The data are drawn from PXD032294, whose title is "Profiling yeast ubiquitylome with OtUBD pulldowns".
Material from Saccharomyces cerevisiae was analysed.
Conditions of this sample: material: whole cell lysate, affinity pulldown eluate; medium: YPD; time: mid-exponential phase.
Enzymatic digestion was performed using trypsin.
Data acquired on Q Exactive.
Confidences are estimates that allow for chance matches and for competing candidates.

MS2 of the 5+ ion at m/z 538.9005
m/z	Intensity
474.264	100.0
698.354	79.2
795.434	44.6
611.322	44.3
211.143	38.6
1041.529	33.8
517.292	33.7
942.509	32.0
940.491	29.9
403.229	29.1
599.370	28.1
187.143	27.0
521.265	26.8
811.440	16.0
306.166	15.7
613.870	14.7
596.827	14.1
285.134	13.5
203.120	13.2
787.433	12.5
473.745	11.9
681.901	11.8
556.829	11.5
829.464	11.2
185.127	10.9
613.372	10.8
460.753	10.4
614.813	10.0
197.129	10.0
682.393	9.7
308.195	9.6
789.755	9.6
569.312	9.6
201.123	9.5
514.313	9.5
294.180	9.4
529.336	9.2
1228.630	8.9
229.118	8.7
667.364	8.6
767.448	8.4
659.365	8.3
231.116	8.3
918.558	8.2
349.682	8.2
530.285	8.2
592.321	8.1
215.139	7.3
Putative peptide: PPLPVLNRPQIHTSVTEISHAIDR 90%
Elemental formula: C119H196N36O35
Share of listed intensity explained: 54%
Backbone bonds with an ion: 10 of 23
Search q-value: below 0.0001
Neutral mass: 2689.466 Da
Order not shown by the fragments: P1-L3, P4-Q10, T13-V15, T16-E17, I22-R24
Peaks accounted for:
  474.264 y4
  698.354 y6
  611.322 y5
  211.143 int(PL)
  1041.529 y9
  403.229 y3
  521.265 y9 2+
  811.440 y7
  306.166 y5 2+
  613.870 b11 2+ 13C
  681.901 b12 2+
  556.829 b10 2+
  185.127 int(AI)
  613.372 b11 2+
  197.129 int(PV)
  308.195 b3
  201.123 int(VT)
  229.118 int(ID)
  349.682 y6 2+